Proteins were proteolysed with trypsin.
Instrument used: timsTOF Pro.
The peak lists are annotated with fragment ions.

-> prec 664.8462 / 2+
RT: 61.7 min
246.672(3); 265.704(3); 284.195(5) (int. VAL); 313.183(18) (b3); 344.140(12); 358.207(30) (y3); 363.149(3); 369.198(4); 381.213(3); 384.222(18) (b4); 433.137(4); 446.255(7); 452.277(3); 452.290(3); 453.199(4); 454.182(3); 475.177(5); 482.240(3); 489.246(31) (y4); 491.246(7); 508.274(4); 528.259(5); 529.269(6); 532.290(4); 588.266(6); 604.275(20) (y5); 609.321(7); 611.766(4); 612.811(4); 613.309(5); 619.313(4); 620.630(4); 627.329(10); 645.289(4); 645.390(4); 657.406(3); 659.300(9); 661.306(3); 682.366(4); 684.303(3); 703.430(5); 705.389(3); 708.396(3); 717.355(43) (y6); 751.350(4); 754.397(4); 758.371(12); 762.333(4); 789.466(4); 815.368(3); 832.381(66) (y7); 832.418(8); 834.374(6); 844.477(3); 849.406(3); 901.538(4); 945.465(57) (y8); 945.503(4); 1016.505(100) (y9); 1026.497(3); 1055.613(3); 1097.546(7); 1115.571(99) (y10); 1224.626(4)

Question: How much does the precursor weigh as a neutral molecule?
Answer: A neutral mass of 1327.678 Da follows from (m/z − 1.00728) × 2.

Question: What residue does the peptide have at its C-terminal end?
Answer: Lysine, symbol K.

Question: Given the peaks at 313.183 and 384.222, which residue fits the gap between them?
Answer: A gap of 71.039 fits alanine (A), residue mass 71.037.

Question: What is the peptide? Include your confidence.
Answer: NVVALDIDMPNK
Est. probability: 99%

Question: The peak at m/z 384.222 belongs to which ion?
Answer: m/z 384.222 is b4: the first 4 residues (NVVA), charge 1+.

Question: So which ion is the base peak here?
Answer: The peak at m/z 1016.505 belongs to y9, i.e. the last 9 residues (ALDIDMPNK), charge 1+.

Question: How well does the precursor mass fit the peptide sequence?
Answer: The expected m/z is 664.8476, making the error -2.1 ppm.

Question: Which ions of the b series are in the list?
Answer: b3 and b4.